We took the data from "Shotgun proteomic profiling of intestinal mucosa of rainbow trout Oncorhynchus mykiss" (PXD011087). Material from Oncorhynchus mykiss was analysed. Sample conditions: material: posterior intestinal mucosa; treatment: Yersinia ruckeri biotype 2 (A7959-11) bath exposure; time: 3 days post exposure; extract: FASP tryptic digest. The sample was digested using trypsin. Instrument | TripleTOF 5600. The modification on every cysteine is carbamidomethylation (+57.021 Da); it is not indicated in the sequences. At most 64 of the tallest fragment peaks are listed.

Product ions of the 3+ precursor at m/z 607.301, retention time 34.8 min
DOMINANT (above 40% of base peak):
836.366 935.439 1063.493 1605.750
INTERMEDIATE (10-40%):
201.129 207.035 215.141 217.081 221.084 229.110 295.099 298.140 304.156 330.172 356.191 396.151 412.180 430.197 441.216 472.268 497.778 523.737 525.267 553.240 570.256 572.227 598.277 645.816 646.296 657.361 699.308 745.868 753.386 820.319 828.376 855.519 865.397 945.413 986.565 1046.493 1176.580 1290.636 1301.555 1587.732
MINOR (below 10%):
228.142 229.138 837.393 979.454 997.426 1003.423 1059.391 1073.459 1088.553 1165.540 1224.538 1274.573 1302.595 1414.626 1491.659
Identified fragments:
y2 +ER: 304.156
y3 +H: 441.216
y4 +E: 570.256
y5 +E: 699.308
y6 +H: 836.366
y7 +V: 935.439
y8 +Q: 1063.493
y9 +L: 1176.580
y10 +N: 1290.636
y10 2+: 645.816
y12 2+ +TV: 745.868
y13 +D: 1605.750
b2 +TI: 215.141
b3 +D: 330.172
y4-NH3: 553.240
y8-NH3 2+: 523.737
y13-H2O: 1587.732
DT internal: 217.081
NLQ internal: 356.191
HEE internal: 396.151
DTVN internal: 430.197
Suggested sequence: TIDTVNLQVHEEHER (very high)
Calculated mass: 1818.8860 Da
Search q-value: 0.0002
Measured neutral mass: 1818.881 Da
Order not shown by the fragments: T1-I2, T4-V5, E14-R15